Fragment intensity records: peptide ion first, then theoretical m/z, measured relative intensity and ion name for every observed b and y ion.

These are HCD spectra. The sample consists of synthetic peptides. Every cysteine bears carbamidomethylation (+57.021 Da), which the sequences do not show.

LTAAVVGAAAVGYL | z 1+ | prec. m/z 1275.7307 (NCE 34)
[
215.139 (0.13) b2
286.176 (0.33) b3
357.213 (1.00) b4
456.282 (0.99) b5
522.292 (0.15) y5
555.350 (0.30) b6
612.372 (0.27) b7
683.409 (0.49) b8
754.446 (0.51) b9
825.483 (0.19) b10
]

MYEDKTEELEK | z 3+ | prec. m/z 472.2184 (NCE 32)
[
147.113 (0.49) y1
276.155 (0.24) y2
295.111 (0.10) b2
374.690 (0.01) y6^2+
389.239 (0.19) y3
424.154 (0.02) b3
438.737 (0.17) y7^2+
496.251 (0.35) y8^2+
518.282 (0.18) y4
539.181 (0.01) b4
560.772 (0.28) y9^2+
642.304 (1.00) y10^2+
647.325 (0.25) y5
667.276 (0.01) b5
748.372 (0.50) y6
876.467 (0.13) y7
897.366 (0.01) b7
991.494 (0.28) y8
1026.408 (0.01) b8
1120.537 (0.06) y9
]

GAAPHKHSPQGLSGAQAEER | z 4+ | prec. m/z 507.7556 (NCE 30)
[
129.066 (0.11) b2
175.119 (0.09) y1
200.103 (0.07) b3
252.624 (0.07) y4^2+
304.162 (0.22) y2
316.654 (0.08) y5^2+
433.204 (0.35) y3
434.215 (0.08) b5
466.241 (0.04) b15^3+
504.241 (0.96) y4
506.260 (0.08) b10^2+
534.770 (0.10) b11^2+
591.312 (0.20) b12^2+
632.300 (0.28) y5
634.828 (0.19) b13^2+
663.339 (1.00) b14^2+
698.858 (0.78) b15^2+
699.369 (0.66) b7
760.358 (0.08) y7
762.887 (0.20) b16^2+
847.390 (0.30) y8
]

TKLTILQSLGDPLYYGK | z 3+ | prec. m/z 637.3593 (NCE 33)
[
147.113 (0.05) y1
204.134 (0.21) y2
230.150 (0.16) b2
279.186 (0.01) b5^2+
335.729 (0.03) b6^2+
343.234 (0.09) b3
367.198 (0.47) y3
370.703 (0.30) y6^2+
399.758 (0.04) b7^2+
428.216 (0.02) y7^2+
443.274 (0.04) b8^2+
444.282 (0.11) b4
530.261 (0.35) y4
557.366 (0.35) b5
643.345 (0.09) y5
670.450 (0.20) b6
740.398 (1.00) y6
798.508 (0.08) b7
855.425 (0.12) y7
885.540 (0.16) b8
912.446 (0.68) y8
998.624 (0.01) b9
1025.530 (0.11) y9
1112.562 (0.21) y10
1170.673 (0.04) b11
1240.621 (0.01) y11
]

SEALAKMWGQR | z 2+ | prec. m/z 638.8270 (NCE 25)
[
175.119 (0.10) y1
217.082 (0.21) b2
288.119 (0.64) b3
303.178 (0.03) y2
360.199 (0.20) y3
401.203 (0.26) b4
403.211 (0.07) y6^2+
438.729 (0.10) y7^2+
472.240 (0.23) b5
495.271 (0.27) y8^2+
530.790 (1.00) y9^2+
546.278 (0.36) y4
595.311 (0.07) y10^2+
600.335 (0.05) b6
677.319 (0.69) y5
731.376 (0.17) b7
805.414 (0.64) y6
876.451 (0.68) y7
917.455 (0.09) b8
989.535 (0.16) y8
1060.572 (0.13) y9
1102.535 (0.02) b10
]

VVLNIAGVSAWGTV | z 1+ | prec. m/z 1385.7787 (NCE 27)
[
199.144 (0.08) b2
312.228 (0.07) b3
426.271 (0.39) b4
462.235 (0.21) y4
539.355 (0.45) b5
610.392 (0.26) b6
620.304 (0.07) y6
667.414 (0.61) b7
719.372 (0.06) y7
766.482 (1.00) b8
776.394 (0.08) y8
847.431 (0.24) y9
853.514 (0.25) b9
924.551 (0.20) b10
1110.631 (0.24) b11
1167.652 (0.13) b12
]

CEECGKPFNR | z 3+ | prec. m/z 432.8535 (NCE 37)
[
175.119 (0.25) y1
267.145 (0.09) y4^2+
289.162 (0.06) y2
290.081 (0.12) b2
359.703 (0.01) y6^2+
419.123 (0.06) b3
436.230 (0.18) y3
439.719 (0.05) y7^2+
504.240 (0.01) y8^2+
533.283 (1.00) y4
661.378 (0.03) y5
718.399 (0.14) y6
878.430 (0.03) y7
]